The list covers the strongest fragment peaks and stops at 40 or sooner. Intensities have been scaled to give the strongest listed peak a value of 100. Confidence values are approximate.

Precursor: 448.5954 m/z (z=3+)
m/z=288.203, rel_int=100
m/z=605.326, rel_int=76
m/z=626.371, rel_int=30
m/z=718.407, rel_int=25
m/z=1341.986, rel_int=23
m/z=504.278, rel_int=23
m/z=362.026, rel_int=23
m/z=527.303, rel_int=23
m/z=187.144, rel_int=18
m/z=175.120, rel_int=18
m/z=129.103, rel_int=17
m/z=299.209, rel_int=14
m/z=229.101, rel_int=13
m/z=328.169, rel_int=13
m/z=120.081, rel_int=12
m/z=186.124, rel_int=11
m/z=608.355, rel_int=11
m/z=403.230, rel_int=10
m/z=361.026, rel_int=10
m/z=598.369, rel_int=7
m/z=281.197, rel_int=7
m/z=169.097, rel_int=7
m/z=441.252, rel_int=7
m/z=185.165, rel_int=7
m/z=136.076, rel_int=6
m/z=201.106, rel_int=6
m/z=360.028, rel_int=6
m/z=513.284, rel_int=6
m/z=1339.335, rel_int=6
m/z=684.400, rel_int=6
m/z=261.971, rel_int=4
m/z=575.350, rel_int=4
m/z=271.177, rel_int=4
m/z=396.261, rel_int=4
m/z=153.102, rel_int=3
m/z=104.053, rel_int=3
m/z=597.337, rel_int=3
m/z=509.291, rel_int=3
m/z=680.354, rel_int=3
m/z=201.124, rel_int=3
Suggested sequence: GKLPMVITTDLR (99%)
Mass error: +0.1 ppm
Bonds covered: 10 of 11
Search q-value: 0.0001
Precursor neutral mass: 1342.764 Da
Order not fixed by the main ion series: G1-K2
Fragment matches: {"104.053": "M immonium", "169.097": "b(2)-NH3", "175.120": "y(1)", "186.124": "b(2)", "201.106": "int(PM-CO)", "229.101": "int(PM)", "271.177": "y(2)-NH3", "281.197": "b(3)-H2O", "288.203": "y(2)", "299.209": "b(3)", "328.169": "int(PMV)", "396.261": "b(4)", "403.230": "y(3)", "441.252": "int(LPMV)", "504.278": "y(4)", "509.291": "b(5)-H2O", "527.303": "b(5)", "605.326": "y(5)", "608.355": "b(6)-H2O", "626.371": "b(6)", "718.407": "y(6)"}

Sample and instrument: Origin (species): Verticillium dahliae JR2. Sample details: strain: JR2; material: mycelium; medium: potato dextrose medium; time: 72 h growth; extract: GFP-Trap affinity pull-down. Digestion protease: trypsin. The instrument was Q Exactive HF. Processing: isotope clusters collapsed and converted to charge 1; other peaks left as measured.